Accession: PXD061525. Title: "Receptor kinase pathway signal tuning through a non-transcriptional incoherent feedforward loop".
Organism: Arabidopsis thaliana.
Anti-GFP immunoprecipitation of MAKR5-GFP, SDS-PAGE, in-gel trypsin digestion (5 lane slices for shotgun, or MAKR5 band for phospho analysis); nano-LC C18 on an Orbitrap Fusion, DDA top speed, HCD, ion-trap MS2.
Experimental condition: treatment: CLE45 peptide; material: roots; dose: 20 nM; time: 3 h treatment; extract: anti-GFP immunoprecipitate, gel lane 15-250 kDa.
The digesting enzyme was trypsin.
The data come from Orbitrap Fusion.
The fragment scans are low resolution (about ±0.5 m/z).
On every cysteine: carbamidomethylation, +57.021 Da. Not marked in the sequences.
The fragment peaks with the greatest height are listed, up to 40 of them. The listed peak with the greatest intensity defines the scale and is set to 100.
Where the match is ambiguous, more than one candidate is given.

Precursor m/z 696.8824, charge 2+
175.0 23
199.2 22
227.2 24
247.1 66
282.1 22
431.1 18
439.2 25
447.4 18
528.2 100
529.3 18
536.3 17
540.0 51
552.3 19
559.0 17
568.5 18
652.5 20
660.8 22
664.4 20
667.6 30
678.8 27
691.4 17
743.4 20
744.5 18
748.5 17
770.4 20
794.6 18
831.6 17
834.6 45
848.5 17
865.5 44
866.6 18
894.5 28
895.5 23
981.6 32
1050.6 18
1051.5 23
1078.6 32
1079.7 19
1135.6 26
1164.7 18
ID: SGLGPFGLM[Oxidation]VLASK (0.90)
Modified residues: oxidation on M9
Elemental formula: C63H105N15O18S
Explained intensity: 25%
Bonds covered: 5 of 13
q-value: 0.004
Residues whose order the peaks leave open: S1-L3, G7-L8, M9-K14
Peaks accounted for: y10++ at 540.0, y8 at 834.6, y10 at 1078.6, y9 at 981.6, y11 at 1135.6, y6 at 664.4, y10 isotope at 1079.7, y11++ at 568.5, a9 at 848.5